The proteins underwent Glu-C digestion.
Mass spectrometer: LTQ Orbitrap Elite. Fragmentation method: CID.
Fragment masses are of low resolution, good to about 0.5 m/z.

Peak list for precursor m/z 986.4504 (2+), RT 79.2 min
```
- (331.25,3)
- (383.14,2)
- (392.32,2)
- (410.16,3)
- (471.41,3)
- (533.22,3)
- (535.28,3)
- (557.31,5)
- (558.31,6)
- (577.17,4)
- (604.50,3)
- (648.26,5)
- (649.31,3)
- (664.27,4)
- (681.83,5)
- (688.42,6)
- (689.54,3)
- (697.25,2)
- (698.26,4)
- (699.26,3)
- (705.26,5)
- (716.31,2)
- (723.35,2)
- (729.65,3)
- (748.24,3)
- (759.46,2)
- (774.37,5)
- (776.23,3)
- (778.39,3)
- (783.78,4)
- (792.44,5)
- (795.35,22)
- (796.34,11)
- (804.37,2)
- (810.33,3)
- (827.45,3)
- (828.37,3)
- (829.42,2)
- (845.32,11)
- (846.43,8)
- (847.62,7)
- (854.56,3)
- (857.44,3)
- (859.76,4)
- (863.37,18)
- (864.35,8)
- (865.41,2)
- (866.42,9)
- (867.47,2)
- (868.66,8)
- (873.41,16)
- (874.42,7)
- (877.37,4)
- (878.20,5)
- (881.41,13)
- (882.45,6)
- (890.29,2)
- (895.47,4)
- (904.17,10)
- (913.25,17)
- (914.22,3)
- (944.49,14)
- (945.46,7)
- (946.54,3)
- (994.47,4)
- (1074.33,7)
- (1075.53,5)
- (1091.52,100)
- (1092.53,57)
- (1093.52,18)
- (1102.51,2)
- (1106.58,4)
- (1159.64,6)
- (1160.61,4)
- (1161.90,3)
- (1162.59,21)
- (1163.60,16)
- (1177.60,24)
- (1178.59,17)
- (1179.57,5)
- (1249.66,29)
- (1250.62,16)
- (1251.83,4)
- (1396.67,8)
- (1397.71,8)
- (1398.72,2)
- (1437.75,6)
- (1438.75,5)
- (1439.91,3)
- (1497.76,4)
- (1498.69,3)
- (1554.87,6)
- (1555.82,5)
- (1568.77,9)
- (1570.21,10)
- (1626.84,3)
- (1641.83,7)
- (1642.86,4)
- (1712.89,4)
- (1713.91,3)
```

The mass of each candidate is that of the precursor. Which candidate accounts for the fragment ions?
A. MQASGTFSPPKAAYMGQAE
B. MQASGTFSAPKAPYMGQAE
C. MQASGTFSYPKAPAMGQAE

Answer: B (MQASGTFSAPKAPYMGQAE). Tally of matched b and y ions: 18 for A, 24 for B and 17 for C.

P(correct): 0.99
Peaks accounted for:
331.25  b3
535.28  y5
558.31  b6-H2O
698.26  y6
705.26  b7-H2O
723.35  b7
792.44  b8-H2O
795.35  y7
796.34  y7 M+1
810.33  b8
863.37  b9-H2O
866.42  y8
867.47  y8 M+1
881.41  b9
882.45  b9 M+1
913.25  b18^2+
994.47  y9
1091.52  y10
1092.53  y10 M+1
1106.58  b11
1159.64  b12-H2O
1162.59  y11
1163.60  y11 M+1
1177.60  b12
1178.59  b12 M+1
1249.66  y12
1250.62  y12 M+1
1396.67  y13
1397.71  y13 M+1
1437.75  b14
1438.75  b14 M+1
1497.76  y14
1498.69  y14 M+1
1554.87  y15
1555.82  y15 M+1
1568.77  b15
1641.83  y16
1642.86  y16 M+1
1712.89  y17
1713.91  y17 M+1